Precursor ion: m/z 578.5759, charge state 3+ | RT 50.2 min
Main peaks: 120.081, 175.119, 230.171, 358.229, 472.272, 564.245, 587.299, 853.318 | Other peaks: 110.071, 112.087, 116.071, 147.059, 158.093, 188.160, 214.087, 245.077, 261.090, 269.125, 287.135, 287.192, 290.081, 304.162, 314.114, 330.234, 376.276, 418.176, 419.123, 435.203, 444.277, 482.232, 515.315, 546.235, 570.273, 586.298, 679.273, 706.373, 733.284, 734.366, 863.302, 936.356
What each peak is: 175.119 -> y1 | 304.162 -> y2 | 435.203 -> y3 | 564.245 -> y4 | 679.273 -> y5 | 853.318 -> y6 | 287.192 -> b1 | 358.229 -> b2 | 472.272 -> b3 | 587.299 -> b4 | 734.366 -> b5 | 158.093 -> y1-NH3 | 287.135 -> y2-NH3 | 418.176 -> y3-NH3 | 546.235 -> y4-H2O | 936.356 -> y7-CH4SO | 570.273 -> b4-NH3 | 330.234 -> a2 | 444.277 -> a3 | 706.373 -> a5 | 245.077 -> internal DE | 261.090 -> internal EM | 290.081 -> internal C[+71.0371]D | 419.123 -> internal C[+71.0371]DE | 112.087 -> immonium R-NH3 | 120.081 -> immonium F | 230.171 -> intact tag
Sequence: [+229.1629]-GANDFM[+15.9949]C[+71.0371]DEMER (90%)
Neutral mass: 1732.706 Da

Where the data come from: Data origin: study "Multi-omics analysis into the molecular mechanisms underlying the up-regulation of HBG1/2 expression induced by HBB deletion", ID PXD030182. The sample derives from Homo sapiens. Conditions of this sample: strain: HUDEP2; material: cells; mixed conditions: wild type and HBB knockout. The peptides come from proteins digested with trypsin. Fragment spectra were generated by HCD and measured on LTQ Orbitrap.